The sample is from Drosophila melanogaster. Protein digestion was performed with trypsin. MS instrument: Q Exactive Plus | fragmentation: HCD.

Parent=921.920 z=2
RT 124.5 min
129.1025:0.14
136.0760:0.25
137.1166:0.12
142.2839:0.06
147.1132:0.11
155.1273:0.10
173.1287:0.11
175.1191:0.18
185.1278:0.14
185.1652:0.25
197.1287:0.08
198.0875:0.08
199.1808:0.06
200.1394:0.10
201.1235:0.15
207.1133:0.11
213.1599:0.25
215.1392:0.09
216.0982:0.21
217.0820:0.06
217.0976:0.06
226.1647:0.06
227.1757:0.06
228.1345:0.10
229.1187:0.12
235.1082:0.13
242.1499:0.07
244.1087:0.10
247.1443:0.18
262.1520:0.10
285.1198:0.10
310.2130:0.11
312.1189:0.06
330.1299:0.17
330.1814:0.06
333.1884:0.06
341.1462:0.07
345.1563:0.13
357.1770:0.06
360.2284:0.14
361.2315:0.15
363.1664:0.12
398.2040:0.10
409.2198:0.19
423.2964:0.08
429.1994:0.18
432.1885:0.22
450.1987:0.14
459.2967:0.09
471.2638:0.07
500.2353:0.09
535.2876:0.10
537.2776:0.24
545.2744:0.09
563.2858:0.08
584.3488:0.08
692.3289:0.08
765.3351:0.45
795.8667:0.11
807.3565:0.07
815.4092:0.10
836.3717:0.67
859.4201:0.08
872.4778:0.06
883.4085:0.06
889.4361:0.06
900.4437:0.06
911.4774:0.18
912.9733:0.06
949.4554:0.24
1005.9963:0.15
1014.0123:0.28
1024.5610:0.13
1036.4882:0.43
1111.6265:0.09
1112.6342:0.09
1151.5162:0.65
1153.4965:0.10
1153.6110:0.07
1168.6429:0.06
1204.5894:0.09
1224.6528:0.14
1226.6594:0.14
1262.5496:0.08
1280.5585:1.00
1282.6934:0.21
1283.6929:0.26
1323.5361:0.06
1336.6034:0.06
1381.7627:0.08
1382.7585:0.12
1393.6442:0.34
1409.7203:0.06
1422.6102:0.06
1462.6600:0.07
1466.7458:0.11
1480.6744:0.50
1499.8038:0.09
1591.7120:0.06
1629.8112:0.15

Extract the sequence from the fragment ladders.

The 2+ precursor at m/z 921.920 corresponds to a neutral mass of 1841.825 Da.

From the C-terminus, the y series, with water plus one proton (19.018) as its origin:
y1 175.1191: +156.1013 = R
y2 262.1520: +87.0329 = S
y3 409.2198: +147.0678 = F
y(n) 537.2776: +128.0578 = possibly Q, or A + G
y(n) 765.3351: +228.0575 = C(+125.05)
y(n) 836.3717: +71.0366 = A
y(n) 949.4554: +113.0837 = L/I
y(n) 1036.4882: +87.0328 = S
y(n) 1151.5162: +115.0280 = D
y(n) 1280.5585: +129.0423 = E
y(n) 1393.6442: +113.0857 = L/I
y(n) 1480.6744: +87.0302 = S
The gap from the last y ion to the whole peptide (MH+) is 362.16, which corresponds to a gap (residues unknown)

b series | from N-terminus | start H+ (1.007):
b2 235.1082: +234.1009 = possibly A + Y, or F + S, or H + P
b3 363.1664: +128.0582 = Q
b4 450.1987: +87.0323 = S
b5 563.2858: +113.0871 = L/I
b6 692.3289: +129.0431 = E
b7 807.3565: +115.0276 = D

Together the steps give {234.1009}QSLEDSLAC(nem){128.0578}FSR, with each open stretch written as its mass. Any L could be I.

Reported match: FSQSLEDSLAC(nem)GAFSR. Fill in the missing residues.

234.1009: FS, 234.100 by calculation
128.0578: GA, 128.059 by calculation
Calculated mass 1841.825 Da; observed 1841.825 Da.

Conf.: 0.99
Annotation: 173.1287 = internal-SL-CO, 175.1191 = y1, 185.1278 = internal-LA, 198.0875 = internal-SQ-H2O, 201.1235 = internal-SL, 207.1133 = a2, 216.0982 = internal-SQ, 217.0976 = b2-H2O, 235.1082 = b2, 262.1520 = y2, 345.1563 = b3-H2O, 363.1664 = b3, 409.2198 = y3, 432.1885 = b4-H2O, 450.1987 = b4, 535.2876 = a5, 537.2776 = y5, 545.2744 = b5-H2O, 563.2858 = b5, 692.3289 = b6, 765.3351 = y6, 795.8667 = y14-H2O++, 807.3565 = b7, 836.3717 = y7, 949.4554 = y8, 1036.4882 = y9, 1151.5162 = y10, 1262.5496 = y11-H2O, 1280.5585 = y11, 1393.6442 = y12, 1462.6600 = y13-H2O, 1480.6744 = y13, 1591.7120 = y14-NH3